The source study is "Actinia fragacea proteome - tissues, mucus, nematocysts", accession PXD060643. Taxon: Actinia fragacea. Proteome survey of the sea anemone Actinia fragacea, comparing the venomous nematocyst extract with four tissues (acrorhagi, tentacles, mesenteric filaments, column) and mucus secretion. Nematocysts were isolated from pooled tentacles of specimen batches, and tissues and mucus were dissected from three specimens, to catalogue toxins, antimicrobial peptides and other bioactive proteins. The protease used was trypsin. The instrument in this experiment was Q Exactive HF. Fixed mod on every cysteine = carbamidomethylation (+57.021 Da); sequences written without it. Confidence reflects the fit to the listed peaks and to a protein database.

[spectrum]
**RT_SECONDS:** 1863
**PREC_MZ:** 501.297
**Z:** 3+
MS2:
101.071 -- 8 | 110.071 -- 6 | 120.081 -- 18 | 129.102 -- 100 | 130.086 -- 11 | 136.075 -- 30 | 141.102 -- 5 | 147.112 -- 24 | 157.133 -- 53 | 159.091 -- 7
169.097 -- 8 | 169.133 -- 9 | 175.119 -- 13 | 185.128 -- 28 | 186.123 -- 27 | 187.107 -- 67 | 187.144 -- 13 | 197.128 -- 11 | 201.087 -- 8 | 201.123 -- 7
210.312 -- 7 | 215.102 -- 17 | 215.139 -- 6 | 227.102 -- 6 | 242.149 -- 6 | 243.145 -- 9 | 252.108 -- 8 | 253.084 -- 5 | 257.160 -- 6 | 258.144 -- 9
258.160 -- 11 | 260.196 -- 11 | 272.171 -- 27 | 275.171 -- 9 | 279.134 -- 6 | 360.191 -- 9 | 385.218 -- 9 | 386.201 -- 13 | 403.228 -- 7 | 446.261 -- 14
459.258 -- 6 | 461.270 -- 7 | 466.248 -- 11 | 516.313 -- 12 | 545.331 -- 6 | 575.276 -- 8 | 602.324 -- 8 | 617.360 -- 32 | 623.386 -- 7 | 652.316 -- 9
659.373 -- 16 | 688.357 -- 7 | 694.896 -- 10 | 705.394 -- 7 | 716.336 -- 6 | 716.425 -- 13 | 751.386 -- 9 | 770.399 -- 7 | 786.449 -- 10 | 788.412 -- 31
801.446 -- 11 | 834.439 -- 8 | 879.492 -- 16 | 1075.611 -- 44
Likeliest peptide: LAGGKPVYVTLQQK (prob. 99%)
Chemical formula: C69H116N18O19
Calculated monoisotopic mass: 1500.8664 Da
Intensity explained: 52%
Bonds covered: 11 of 13
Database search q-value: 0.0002
Order not shown by the fragments: G4-K5, P6-V7
Assignments: y1-H2O (129.102); a2 (157.133); y9 (1075.611); y5 (617.360); immonium Y (136.075); b2 (185.128); y1 (147.112); y12^2+ (659.373); y7 (879.492); y6 (716.425); y3-NH3 (386.201); y4 (516.313); y1-NH3 (130.086); b8 (786.449); y13^2+ (694.896); internal GGK (243.145); y2 (275.171); y2-NH3 (258.144); b8-NH3^2+ (385.218); internal PVY (360.191); immonium Q (101.071); y3 (403.228); b7 (623.386); internal PVYV (459.258); y2-H2O (257.160); b3 (242.149)